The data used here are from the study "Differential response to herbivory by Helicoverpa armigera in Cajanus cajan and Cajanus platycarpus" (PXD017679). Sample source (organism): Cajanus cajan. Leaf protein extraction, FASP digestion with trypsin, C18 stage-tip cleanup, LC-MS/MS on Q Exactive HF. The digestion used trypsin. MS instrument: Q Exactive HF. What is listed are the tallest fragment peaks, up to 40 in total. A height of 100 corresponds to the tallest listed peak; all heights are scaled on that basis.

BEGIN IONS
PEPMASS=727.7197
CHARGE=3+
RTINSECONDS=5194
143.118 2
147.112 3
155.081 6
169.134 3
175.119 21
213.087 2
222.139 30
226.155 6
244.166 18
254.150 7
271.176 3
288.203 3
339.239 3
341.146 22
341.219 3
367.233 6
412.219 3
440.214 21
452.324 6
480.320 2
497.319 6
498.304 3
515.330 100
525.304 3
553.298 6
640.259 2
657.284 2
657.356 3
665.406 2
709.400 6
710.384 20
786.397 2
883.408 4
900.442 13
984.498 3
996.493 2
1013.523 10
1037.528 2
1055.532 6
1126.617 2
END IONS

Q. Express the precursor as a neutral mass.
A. 2180.137 Da; that is (m/z − 1.00728) times 3.

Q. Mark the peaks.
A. 147.11 -> y(1), 244.17 -> y(2), 657.36 -> y(6), 786.40 -> y(7), 900.44 -> y(8), 1013.52 -> y(9), 1126.62 -> y(10), 155.08 -> b(2), 254.15 -> b(3), 367.23 -> b(4), 480.32 -> b(5), 984.50 -> b(10), 1055.53 -> b(11), 339.24 -> y(3)-H2O, 883.41 -> y(8)-NH3, 996.49 -> y(9)-NH3, 1037.53 -> b(11)-H2O, 226.16 -> a(3), 452.32 -> a(5), 341.22 -> int LLN

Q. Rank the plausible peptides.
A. GPVLLSDSSQALLNEENGLPK
Confidence: very high

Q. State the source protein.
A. Diphosphomevalonate decarboxylase (KK1_008346, A0A151TQ60), residues 401 to 421.